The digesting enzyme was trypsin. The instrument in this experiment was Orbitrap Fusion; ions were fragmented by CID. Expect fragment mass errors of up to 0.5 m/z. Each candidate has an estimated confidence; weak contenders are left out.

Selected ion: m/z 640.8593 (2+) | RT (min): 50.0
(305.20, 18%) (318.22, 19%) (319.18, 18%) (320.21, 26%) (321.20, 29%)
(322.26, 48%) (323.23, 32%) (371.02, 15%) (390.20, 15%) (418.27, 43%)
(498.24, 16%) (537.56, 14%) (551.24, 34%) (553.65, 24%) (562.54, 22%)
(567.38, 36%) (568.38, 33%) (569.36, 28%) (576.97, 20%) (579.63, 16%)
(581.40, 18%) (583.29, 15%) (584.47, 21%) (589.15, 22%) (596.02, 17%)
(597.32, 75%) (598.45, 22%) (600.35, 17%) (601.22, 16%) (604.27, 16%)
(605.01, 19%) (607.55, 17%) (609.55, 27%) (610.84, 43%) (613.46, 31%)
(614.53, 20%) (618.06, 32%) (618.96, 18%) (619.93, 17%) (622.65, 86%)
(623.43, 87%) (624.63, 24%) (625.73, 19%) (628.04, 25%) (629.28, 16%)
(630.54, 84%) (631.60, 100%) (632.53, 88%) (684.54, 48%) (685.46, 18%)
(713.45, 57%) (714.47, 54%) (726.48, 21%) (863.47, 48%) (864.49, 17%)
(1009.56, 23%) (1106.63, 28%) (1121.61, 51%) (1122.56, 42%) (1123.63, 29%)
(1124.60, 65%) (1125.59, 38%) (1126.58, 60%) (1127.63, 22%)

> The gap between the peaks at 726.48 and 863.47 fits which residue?
Observed difference: 136.99. Matching residue: histidine (H). Residue mass: 137.06.

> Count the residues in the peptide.
8 amino acid residues.

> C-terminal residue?
Arginine, R.

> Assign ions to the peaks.
y(4) at 498.24; y(5) +V at 597.32; y(6) +E at 726.48; y(7) +H at 863.47; b(1) +(tmtpro)-L at 418.27; b(3) +HE at 684.54; b(7) at 1106.63; a(1) at 390.20; p-H2O^2 at 631.60; y(5)+i at 598.45; b(3)+i at 685.46; y(7)+i at 864.49

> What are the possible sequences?
(tmtpro)-LHEVGHER (confidence 95%)